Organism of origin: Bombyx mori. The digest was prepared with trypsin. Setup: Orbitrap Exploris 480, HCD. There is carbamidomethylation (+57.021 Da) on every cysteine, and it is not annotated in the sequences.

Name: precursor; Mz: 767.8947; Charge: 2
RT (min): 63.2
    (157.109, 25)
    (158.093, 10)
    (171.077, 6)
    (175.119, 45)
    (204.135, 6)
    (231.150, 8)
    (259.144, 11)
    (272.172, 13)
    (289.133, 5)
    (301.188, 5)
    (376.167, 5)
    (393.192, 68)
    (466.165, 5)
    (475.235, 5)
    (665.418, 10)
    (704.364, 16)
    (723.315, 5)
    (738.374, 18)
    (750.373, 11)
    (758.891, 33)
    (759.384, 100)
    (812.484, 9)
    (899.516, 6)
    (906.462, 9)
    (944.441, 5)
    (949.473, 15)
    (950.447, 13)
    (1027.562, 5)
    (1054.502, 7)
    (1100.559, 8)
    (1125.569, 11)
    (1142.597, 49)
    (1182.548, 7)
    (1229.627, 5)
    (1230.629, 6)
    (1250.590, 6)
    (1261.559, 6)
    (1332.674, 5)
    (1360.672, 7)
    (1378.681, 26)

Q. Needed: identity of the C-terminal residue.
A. That is arginine (R).

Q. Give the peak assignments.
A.
175.119  y1 +R
393.192  y3 +SM
723.315  y6 +SQD
1054.502  y9 +ALF
1182.548  y10 +Q
1378.681  y12 +PV
665.418  b6
812.484  b7 +F
899.516  b8 +S
1027.562  b9 +Q
1142.597  b10 +D
1229.627  b11 +S
1360.672  b12 +M
157.109  y1-H2O
158.093  y1-NH3
289.133  y2-NH3
376.167  y3-NH3
1125.569  b10-NH3
1332.674  a12
758.891  prec-H2O(2+)
759.384  prec-NH3(2+)
1230.629  b11 13C

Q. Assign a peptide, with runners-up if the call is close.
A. {"RPVQALFSQDSMR": "99%"}

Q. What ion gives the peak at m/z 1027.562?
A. The peak at m/z 1027.562 comes from b9, that is, the first 9 residues (RPVQALFSQ), charge 1+.

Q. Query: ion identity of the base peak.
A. Assignment for m/z 759.384: prec-NH3(2+), i.e. the whole peptide after loss of ammonia.

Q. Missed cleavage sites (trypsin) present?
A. No site was missed.